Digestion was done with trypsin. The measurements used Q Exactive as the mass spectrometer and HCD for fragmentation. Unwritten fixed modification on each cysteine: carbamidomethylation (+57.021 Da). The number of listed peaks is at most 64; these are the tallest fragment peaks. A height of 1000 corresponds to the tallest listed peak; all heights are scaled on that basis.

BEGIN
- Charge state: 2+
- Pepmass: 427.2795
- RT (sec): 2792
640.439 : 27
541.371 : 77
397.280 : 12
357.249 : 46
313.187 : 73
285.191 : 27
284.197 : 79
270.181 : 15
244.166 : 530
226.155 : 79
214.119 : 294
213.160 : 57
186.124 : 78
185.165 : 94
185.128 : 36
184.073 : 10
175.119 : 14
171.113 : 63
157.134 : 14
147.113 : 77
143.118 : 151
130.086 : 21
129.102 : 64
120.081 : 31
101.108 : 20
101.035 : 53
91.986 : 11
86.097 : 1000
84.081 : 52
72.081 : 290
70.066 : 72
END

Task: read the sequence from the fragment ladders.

Neutral mass 852.544 Da (precursor m/z 427.2795, 2+).

y series from the C-terminal end, starting value H2O + H+ (19.018):
y1 147.113: +128.095 = K
y2 244.166: +97.053 = P
y3 357.249: +113.083 = L/I
y5 541.371: +184.122 = a gap that could be A + L/I
y6 640.439: +99.068 = V
What remains between the final y ion and the whole peptide (MH+)? 213.11 = a gap that could be G + R, or N + V

With a proton (1.007) as the starting point, the b ladder from the N-terminus reads:
b1 101.035: +100.028 = G with the terminal +43.01
b2 214.119: +113.084 = L/I
b3 313.187: +99.068 = V

Result: [Carbamyl]-GLV<184.122>LPK, incomplete where a mass is shown. Leu and Ile weigh the same, so both are written L.

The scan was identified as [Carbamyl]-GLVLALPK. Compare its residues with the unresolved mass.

184.122 = LA (calculated 184.121)
Its calculated mass is 852.543 Da, and the precursor gives 852.544.

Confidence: 90%
Labelled peaks:
86.097: imm(L/I)
244.166: y2
214.119: b2
72.081: imm(V)
185.165: internal LV-CO
226.155: y2-H2O
284.197: internal VLA
186.124: a2
147.113: y1
541.371: y5
313.187: b3
70.066: imm(P)
129.102: y1-H2O
213.160: internal LV
101.035: b1
84.081: imm(K-NH3)
357.249: y3
185.128: internal LA
285.191: a3
640.439: y6
130.086: y1-NH3
101.108: imm(K)
157.134: internal LA-CO
397.280: internal LVLA